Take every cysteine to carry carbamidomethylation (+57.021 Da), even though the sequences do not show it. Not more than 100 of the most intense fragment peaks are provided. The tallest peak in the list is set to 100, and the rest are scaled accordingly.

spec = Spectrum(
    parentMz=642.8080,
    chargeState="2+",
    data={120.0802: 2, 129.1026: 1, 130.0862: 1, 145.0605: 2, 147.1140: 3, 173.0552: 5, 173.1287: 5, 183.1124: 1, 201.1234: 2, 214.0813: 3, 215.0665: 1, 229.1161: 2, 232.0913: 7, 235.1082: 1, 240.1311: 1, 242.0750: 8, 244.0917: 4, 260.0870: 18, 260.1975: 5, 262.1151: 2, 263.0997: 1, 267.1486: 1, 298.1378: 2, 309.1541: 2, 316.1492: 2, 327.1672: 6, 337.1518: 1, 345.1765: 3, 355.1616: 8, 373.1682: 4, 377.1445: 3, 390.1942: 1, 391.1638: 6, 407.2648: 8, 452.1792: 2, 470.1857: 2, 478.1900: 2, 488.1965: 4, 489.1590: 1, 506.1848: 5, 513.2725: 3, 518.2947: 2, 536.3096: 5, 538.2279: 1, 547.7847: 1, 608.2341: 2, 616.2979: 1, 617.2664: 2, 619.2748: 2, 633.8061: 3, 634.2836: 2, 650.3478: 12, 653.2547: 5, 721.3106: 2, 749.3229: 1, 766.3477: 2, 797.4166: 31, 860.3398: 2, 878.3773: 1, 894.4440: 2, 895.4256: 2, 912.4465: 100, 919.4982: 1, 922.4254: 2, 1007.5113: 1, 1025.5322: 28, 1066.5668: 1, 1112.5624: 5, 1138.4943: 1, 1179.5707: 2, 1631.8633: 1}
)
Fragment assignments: imm(F) at 120.08, y1-18 at 129.10, y1-17 at 130.09, a2 at 145.06, y1 at 147.11, b2 at 173.06, internal-SI-28 at 173.13, internal-SI-18 at 183.11, internal-SI at 201.12, internal-ID at 229.12, a3 at 232.09, b3-18 at 242.08, internal-NE at 244.09, b3 at 260.09, y2 at 260.20, internal-SID-18 at 298.14, internal-SID at 316.15, a4 at 345.18, b4-18 at 355.16, b4 at 373.17, internal-DFN at 377.14, internal-FNE at 391.16, y3 at 407.26, b5-18 at 470.19, b5 at 488.20, internal-DFNE at 506.18, y8^2 at 513.27, y4-18 at 518.29, y4 at 536.31, internal-FNEF at 538.23, y9-18^2 at 547.78, b6-18 at 617.27, prec-18^2 at 633.81, prec-17^2 at 634.28, y5 at 650.35, a7 at 721.31, b7 at 749.32, y6 at 797.42, b8-18 at 860.34, y7-18 at 894.44, y7-17 at 895.43, y7 at 912.45, y8-18 at 1007.51, y8 at 1025.53, y9 at 1112.56, b10 at 1138.49
Candidates, best first:
  DGSIDFNEFLK (0.99)
Calculated mass: 1283.6034 Da
Explained intensity: 88%
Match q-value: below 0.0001
Residues the ladder does not order: D1-G2

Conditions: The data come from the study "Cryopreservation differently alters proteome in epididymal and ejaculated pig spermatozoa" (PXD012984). Organism of origin: Sus scrofa domesticus. Sample conditions: material: spermatozoa. Digest: trypsin. MS instrument: TripleTOF 5600.